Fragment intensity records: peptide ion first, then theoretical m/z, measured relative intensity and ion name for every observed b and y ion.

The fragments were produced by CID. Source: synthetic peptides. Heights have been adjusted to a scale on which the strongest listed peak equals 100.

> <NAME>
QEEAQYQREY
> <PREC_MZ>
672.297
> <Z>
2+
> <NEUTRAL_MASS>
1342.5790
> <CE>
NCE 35
#m/e | Relative intensity (%) | Annotation
1215.528 | 1 | y9
1162.512 | 1 | b9
1086.485 | 21 | y8
1033.470 | 8 | b8
957.442 | 23 | y7
886.405 | 32 | y6
877.369 | 10 | b7
758.347 | 100 | y5
749.310 | 7 | b6
608.267 | 1 | y9++
595.283 | 51 | y4
586.247 | 8 | b5
581.760 | 51 | b9++
543.746 | 4 | y8++
517.239 | 4 | b8++
479.225 | 5 | y7++
467.225 | 71 | y3
458.188 | 7 | b4
443.706 | 2 | y6++
387.151 | 7 | b3
311.124 | 7 | y2
258.108 | 6 | b2

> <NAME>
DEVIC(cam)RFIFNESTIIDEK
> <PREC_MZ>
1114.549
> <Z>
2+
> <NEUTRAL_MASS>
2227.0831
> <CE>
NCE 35
#m/e | Relative intensity (%) | Annotation
1952.942 | 100 | b16
1837.915 | 37 | b15
1771.868 | 2 | y14
1724.831 | 42 | b14
1611.838 | 20 | y13
1611.747 | 20 | b13
1510.699 | 11 | b12
1455.737 | 10 | y12
1423.667 | 40 | b11
1308.668 | 6 | y11
1294.625 | 19 | b10
1195.584 | 23 | y10
1180.582 | 38 | b9
1057.035 | 80 | y17++
1048.516 | 26 | y9
1041.496 | 11 | b17++
1033.514 | 54 | b8
992.514 | 41 | y16++
942.980 | 10 | y15++
934.473 | 12 | y8
920.429 | 19 | b7
919.461 | 4 | b15++
886.438 | 13 | y14++
862.919 | 3 | b14++
806.422 | 5 | y13++
806.377 | 5 | b13++
805.430 | 23 | y7
773.361 | 9 | b6
755.853 | 12 | b12++
728.372 | 3 | y12++
718.398 | 5 | y6
712.337 | 15 | b11++
654.838 | 9 | y11++
617.350 | 7 | y5
617.260 | 7 | b5
598.296 | 2 | y10++
590.795 | 2 | b9++
504.266 | 22 | y4
457.229 | 4 | b4
391.182 | 10 | y3
344.145 | 1 | b3

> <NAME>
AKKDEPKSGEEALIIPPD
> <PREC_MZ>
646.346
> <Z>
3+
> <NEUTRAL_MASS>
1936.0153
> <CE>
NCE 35
#m/e | Relative intensity (%) | Annotation
1496.796 | 1 | b14
1383.711 | 1 | b13
1268.673 | 1 | y12
1199.590 | 1 | b11
1140.578 | 1 | y11
1070.548 | 1 | b10
1053.546 | 1 | y10
996.525 | 1 | y9
941.505 | 1 | b9
933.496 | 1 | y17++
902.496 | 1 | b17++
884.484 | 1 | b8
869.449 | 1 | y16++
867.482 | 1 | y8
853.970 | 15 | b16++
805.443 | 100 | b15++
805.401 | 100 | y15++
797.452 | 3 | b7
748.901 | 15 | b14++
747.888 | 1 | y14++
738.440 | 1 | y7
692.359 | 1 | b13++
683.367 | 1 | y13++
669.357 | 1 | b6
667.403 | 1 | y6
635.817 | 1 | b12++
600.299 | 1 | b11++
572.304 | 1 | b5
554.318 | 1 | y5
535.777 | 1 | b10++
471.256 | 1 | b9++
443.261 | 1 | b4
441.234 | 3 | y4
399.229 | 1 | b7++
335.182 | 1 | b6++
328.234 | 41 | b3
328.150 | 41 | y3
231.098 | 7 | y2
222.134 | 1 | b4++
200.139 | 1 | b2

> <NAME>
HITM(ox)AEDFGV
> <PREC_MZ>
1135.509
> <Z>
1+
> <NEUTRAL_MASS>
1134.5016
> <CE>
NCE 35
#m/e | Relative intensity (%) | Annotation
1018.430 | 34 | b9
998.450 | 3 | y9
961.408 | 100 | b8
885.366 | 17 | y8
814.340 | 50 | b7
784.318 | 3 | y7
699.313 | 15 | b6
637.283 | 1 | y6
570.270 | 5 | b5
566.246 | 1 | y5
499.233 | 3 | b4
352.198 | 1 | b3

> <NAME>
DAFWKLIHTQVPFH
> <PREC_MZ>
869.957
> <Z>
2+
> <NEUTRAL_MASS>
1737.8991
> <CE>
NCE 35
#m/e | Relative intensity (%) | Annotation
1583.837 | 10 | b13
1552.842 | 1 | y12
1436.769 | 2 | b12
1405.774 | 2 | y11
1339.716 | 100 | b11
1240.647 | 12 | b10
1219.695 | 11 | y10
1112.589 | 8 | b9
1091.600 | 27 | y9
1011.541 | 27 | b8
978.516 | 24 | y8
874.482 | 2 | b7
865.432 | 1 | y7
812.443 | 26 | y13++
792.422 | 15 | b13++
776.925 | 11 | y12++
761.398 | 31 | b6
728.373 | 28 | y6
718.888 | 5 | b12++
703.391 | 10 | y11++
670.362 | 5 | b11++
648.314 | 6 | b5
627.325 | 5 | y5
620.827 | 2 | b10++
610.351 | 16 | y10++
546.303 | 1 | y9++
520.219 | 9 | b4
506.274 | 2 | b8++
499.266 | 12 | y4
433.219 | 1 | y7++
400.198 | 56 | y3
334.140 | 8 | b3
303.145 | 4 | y2

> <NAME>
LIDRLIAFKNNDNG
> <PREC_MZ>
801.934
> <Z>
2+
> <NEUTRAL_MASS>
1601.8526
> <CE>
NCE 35
#m/e | Relative intensity (%) | Annotation
1413.785 | 1 | b12
1376.692 | 1 | y12
1298.758 | 1 | b11
1261.665 | 1 | y11
1184.715 | 7 | b10
1105.564 | 1 | y10
1070.672 | 44 | b9
992.480 | 4 | y9
942.577 | 67 | b8
879.396 | 31 | y8
808.358 | 4 | y7
795.509 | 23 | b7
764.418 | 25 | b13++
745.392 | 4 | y13++
724.472 | 68 | b6
707.396 | 100 | b12++
688.849 | 9 | y12++
661.290 | 26 | y6
649.883 | 10 | b11++
631.336 | 72 | y11++
611.388 | 23 | b5
553.285 | 2 | y10++
535.840 | 2 | b9++
533.195 | 6 | y5
498.303 | 15 | b4
440.201 | 8 | y8++
419.152 | 2 | y4
398.258 | 2 | b7++
342.202 | 2 | b3
305.109 | 1 | y3

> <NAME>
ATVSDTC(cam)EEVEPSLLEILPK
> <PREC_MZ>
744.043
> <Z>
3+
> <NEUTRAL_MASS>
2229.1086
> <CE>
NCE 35
#m/e | Relative intensity (%) | Annotation
1655.856 | 1 | y14
1518.663 | 1 | b14
1318.547 | 1 | b12
1237.740 | 2 | y11
1221.494 | 12 | b11
1138.672 | 6 | y10
1092.451 | 25 | b10
1080.043 | 1 | y19++
1029.519 | 2 | y18++
1009.629 | 58 | y9
993.383 | 6 | b9
979.985 | 3 | y17++
936.469 | 4 | y16++
912.576 | 6 | y8
878.956 | 2 | y15++
828.432 | 4 | y14++
825.544 | 7 | y7
748.416 | 1 | y13++
735.298 | 31 | b7
712.460 | 29 | y6
619.374 | 7 | y11++
599.376 | 12 | y5
575.267 | 2 | b6
569.840 | 11 | y10++
505.318 | 100 | y9++
474.219 | 2 | b5
470.334 | 5 | y4
413.276 | 2 | y7++
359.193 | 2 | b4
357.250 | 13 | y3
300.192 | 1 | y5++
272.160 | 1 | b3
244.166 | 14 | y2

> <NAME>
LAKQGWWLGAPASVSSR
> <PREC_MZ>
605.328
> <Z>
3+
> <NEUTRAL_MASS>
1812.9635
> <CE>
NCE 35
#m/e | Relative intensity (%) | Annotation
1279.695 | 1 | b12
1208.657 | 1 | b11
1130.595 | 1 | y11
1111.605 | 19 | b10
1040.568 | 2 | b9
983.546 | 12 | b8
944.516 | 4 | y10
870.462 | 8 | b7
850.947 | 4 | y16++
831.432 | 46 | y9
820.433 | 1 | b16++
815.428 | 11 | y15++
776.917 | 2 | b15++
774.410 | 6 | y8
751.381 | 4 | y14++
733.401 | 3 | b14++
703.373 | 100 | y7
687.352 | 2 | y13++
684.383 | 10 | b6
683.867 | 2 | b13++
658.841 | 1 | y12++
640.351 | 4 | b12++
565.801 | 7 | y11++
556.306 | 61 | b10++
535.283 | 14 | y5
520.787 | 8 | b9++
498.303 | 4 | b5
492.277 | 21 | b8++
472.762 | 6 | y10++
448.251 | 4 | y4
441.282 | 3 | b4
435.735 | 4 | b7++
416.220 | 1 | y9++
387.709 | 7 | y8++
352.190 | 44 | y7++
349.183 | 4 | y3
342.695 | 1 | b6++
313.223 | 2 | b3
303.664 | 1 | y6++
268.145 | 1 | y5++
262.151 | 1 | y2
221.145 | 1 | b4++
185.128 | 1 | b2
175.119 | 1 | y1
175.095 | 1 | y3++

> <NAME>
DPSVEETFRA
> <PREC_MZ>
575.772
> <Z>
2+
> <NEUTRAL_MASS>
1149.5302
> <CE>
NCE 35
#m/e | Relative intensity (%) | Annotation
1061.490 | 1 | b9
1035.510 | 1 | y9
938.458 | 11 | y8
905.389 | 2 | b8
851.426 | 14 | y7
758.320 | 5 | b7
752.357 | 100 | y6
657.273 | 7 | b6
623.315 | 26 | y5
531.249 | 69 | b9++
528.230 | 13 | b5
518.259 | 9 | y9++
494.272 | 15 | y4
469.733 | 4 | y8++
426.217 | 1 | y7++
399.187 | 7 | b4
393.224 | 9 | y3
376.682 | 1 | y6++
312.161 | 1 | y5++
300.119 | 8 | b3
246.156 | 3 | y2
213.087 | 4 | b2

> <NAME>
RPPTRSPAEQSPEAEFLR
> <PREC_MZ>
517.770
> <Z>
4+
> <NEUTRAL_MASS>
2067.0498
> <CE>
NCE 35
#m/e | Relative intensity (%) | Annotation
956.482 | 1 | y17++
948.479 | 1 | y8
947.476 | 1 | b17++
863.485 | 2 | b8
861.446 | 11 | y7
817.400 | 5 | b15++
808.905 | 1 | y14++
792.448 | 1 | b7
764.394 | 5 | y6
752.879 | 14 | b14++
717.360 | 42 | b13++
652.839 | 1 | b12++
635.351 | 25 | y5
631.987 | 3 | b17+++
608.363 | 1 | b5
605.639 | 19 | y16+++
604.313 | 100 | b11++
603.293 | 1 | y10++
594.292 | 6 | b16+++
573.288 | 1 | y15+++
564.314 | 20 | y4
560.797 | 25 | b10++
545.269 | 17 | b15+++
539.606 | 6 | y14+++
538.772 | 1 | y9++
502.255 | 25 | b14+++
496.767 | 13 | b9++
478.576 | 45 | b13+++
474.743 | 6 | y8++
452.262 | 1 | b4
435.562 | 26 | b12+++
435.271 | 26 | y3
432.246 | 6 | b8++
431.227 | 76 | y7++
403.211 | 22 | b11+++
382.701 | 1 | y6++
374.200 | 5 | b10+++
351.214 | 1 | b3
348.201 | 1 | b6++
331.514 | 1 | b9+++
318.179 | 8 | y5++
304.685 | 1 | b5++
288.500 | 4 | b8+++
288.203 | 4 | y2
282.661 | 2 | y4++
254.161 | 1 | b2
226.634 | 1 | b4++
218.139 | 1 | y3++
203.459 | 1 | b5+++
176.111 | 1 | b3++
175.119 | 2 | y1

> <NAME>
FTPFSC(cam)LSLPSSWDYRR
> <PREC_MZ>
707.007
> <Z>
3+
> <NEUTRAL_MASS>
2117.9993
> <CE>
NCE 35
#m/e | Relative intensity (%) | Annotation
1788.794 | 1 | b15
1379.707 | 1 | y11
1266.623 | 1 | y10
1179.591 | 1 | y9
1066.506 | 1 | y8
1053.507 | 1 | b9
972.951 | 1 | b16++
969.454 | 1 | y7
940.423 | 1 | b8
935.949 | 100 | y15++
887.422 | 7 | y14++
882.422 | 1 | y6
853.391 | 1 | b7
813.888 | 11 | y13++
795.390 | 1 | y5
770.372 | 3 | y12++
740.307 | 1 | b6
690.357 | 3 | y11++
633.815 | 4 | y10++
609.310 | 1 | y4
590.299 | 1 | y9++
580.277 | 1 | b5
533.757 | 2 | y8++
494.283 | 1 | y3
493.245 | 1 | b4
485.230 | 1 | y7++
398.198 | 1 | y5++
346.176 | 1 | b3
331.220 | 1 | y2
305.159 | 1 | y4++
249.123 | 5 | b2
247.645 | 1 | y3++